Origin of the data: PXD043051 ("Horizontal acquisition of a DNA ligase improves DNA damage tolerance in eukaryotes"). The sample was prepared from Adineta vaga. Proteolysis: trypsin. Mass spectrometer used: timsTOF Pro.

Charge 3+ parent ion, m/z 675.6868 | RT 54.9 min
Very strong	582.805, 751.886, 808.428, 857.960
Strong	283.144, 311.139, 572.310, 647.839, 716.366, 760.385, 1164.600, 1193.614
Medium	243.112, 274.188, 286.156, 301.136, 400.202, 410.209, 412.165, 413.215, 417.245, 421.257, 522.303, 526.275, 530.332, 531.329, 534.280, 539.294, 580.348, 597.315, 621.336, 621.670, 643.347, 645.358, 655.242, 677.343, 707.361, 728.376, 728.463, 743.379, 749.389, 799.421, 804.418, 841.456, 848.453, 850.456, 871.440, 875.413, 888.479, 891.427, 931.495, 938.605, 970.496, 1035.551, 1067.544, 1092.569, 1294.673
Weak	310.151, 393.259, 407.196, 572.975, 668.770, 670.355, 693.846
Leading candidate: YFVIAHTTGFKDDIIER (prob. 99%)
PTMs: none
Formula: C94H141N23O27
Monoisotopic mass: 2024.0367 Da
Measured neutral mass: 2024.039 Da
Marked peaks: [(283.144, "a(2)+"), (286.156, "y(2)-H2O+"), (310.151, "internal AHT"), (311.139, "b(2)+"), (407.196, "internal TTGF"), (410.209, "b(3)+"), (417.245, "y(3)+"), (421.257, "internal VIAH"), (530.332, "y(4)+"), (572.310, "y(15)+++"), (597.315, "y(10)++"), (621.336, "y(16)+++"), (645.358, "y(5)+"), (647.839, "y(11)++"), (707.361, "y(12)-H2O++"), (716.366, "y(12)++"), (743.379, "y(13)-NH3++"), (751.886, "y(13)++"), (760.385, "y(6)+"), (799.421, "y(14)-H2O++"), (808.428, "y(14)++"), (857.960, "y(15)++"), (888.479, "y(7)+"), (931.495, "y(16)++"), (1035.551, "y(8)+"), (1092.569, "y(9)+"), (1193.614, "y(10)+"), (1294.673, "y(11)+")]